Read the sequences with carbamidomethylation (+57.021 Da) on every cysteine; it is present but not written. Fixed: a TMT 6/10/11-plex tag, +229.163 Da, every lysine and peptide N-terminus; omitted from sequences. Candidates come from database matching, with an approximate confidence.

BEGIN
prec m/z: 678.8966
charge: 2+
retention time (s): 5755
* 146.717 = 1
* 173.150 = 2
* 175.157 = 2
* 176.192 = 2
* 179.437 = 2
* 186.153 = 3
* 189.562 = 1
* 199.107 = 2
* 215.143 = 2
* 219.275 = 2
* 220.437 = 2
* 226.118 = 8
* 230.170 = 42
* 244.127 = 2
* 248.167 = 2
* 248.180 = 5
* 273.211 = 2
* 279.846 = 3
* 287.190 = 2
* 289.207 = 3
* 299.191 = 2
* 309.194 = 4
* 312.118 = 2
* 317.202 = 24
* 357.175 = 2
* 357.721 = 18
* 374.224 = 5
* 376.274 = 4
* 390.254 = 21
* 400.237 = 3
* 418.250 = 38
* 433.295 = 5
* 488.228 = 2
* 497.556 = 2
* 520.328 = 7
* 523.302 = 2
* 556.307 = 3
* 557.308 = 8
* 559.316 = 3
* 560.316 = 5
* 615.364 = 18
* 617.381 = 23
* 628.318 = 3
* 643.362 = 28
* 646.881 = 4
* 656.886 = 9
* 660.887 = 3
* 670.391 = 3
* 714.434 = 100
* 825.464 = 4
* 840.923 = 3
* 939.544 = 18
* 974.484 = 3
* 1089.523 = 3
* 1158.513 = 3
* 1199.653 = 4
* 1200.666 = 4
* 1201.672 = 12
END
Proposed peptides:
1. STPQPPSGK - 0.99
Modifications: only the fixed ones
Monoisotopic mass: 1355.7815 Da
Backbone bonds with an ion: 7 of 8
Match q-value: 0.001
Organism: Homo sapiens
Neutral mass: 1355.779 Da
Identified fragments: 199.107 int TP, 226.118 int PQ, 230.170 cleaved tag, 289.207 a1, 309.194 y4^2, 317.202 b1, 357.721 y5^2, 376.274 y1, 390.254 a2, 400.237 b2-H2O, 418.250 b2, 433.295 y2, 520.328 y3, 615.364 a4, 617.381 y4, 643.362 b4, 714.434 y5, 825.464 y6-NH3, 939.544 y7

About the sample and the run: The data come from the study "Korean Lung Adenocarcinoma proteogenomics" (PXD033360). Sample origin: Homo sapiens. Recorded for this sample: material: lung tissue; clinical group: never-smoker lung adenocarcinoma without EGFR or ALK alteration; extract: tryptic peptides, high-pH reversed-phase fraction, global proteome; fraction: 18. Proteins were cut into peptides with trypsin. The instrument was Q Exactive, and the fragmentation method was HCD.